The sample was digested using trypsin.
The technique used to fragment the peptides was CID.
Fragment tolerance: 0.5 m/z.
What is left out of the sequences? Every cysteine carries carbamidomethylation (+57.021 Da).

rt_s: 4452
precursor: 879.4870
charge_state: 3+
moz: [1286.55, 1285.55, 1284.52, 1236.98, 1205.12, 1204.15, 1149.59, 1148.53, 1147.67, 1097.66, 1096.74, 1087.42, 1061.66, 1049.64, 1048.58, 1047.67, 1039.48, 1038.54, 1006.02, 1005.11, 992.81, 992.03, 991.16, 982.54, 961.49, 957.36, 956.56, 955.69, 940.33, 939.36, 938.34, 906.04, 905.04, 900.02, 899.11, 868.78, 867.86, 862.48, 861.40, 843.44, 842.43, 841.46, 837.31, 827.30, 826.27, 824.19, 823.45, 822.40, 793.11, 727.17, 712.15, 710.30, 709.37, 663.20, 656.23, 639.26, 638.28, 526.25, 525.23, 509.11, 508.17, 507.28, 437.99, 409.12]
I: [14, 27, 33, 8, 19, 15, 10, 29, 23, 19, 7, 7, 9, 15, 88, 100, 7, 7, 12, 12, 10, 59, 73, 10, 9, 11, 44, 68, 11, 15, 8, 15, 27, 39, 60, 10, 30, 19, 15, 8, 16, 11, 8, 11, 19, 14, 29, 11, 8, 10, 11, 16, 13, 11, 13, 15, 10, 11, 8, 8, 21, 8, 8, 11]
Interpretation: QTITVLALNNAAMGSLTSGHPLSVIK
Probability: 0.90
Elemental formula: C115H198N32O36S; Monoisotopic mass: 2635.4367 Da; Error: +0.9 ppm; Intensity explained: 32%; Bonds covered: 5 of 25; Observed mass: 2635.439 Da
Peaks accounted for: b(5)-H2O = 525.23, b(5)-NH3 = 526.25, b(6) or y(6) = 656.23, b(7)-H2O = 709.37, b(8)-NH3 = 823.45, y(18)++ = 899.11, y(19)++ = 955.69, y(20)++ or b(20)++ = 991.16, y(21)++ = 1047.67, y(23)++ = 1147.67, y(24)++ = 1204.15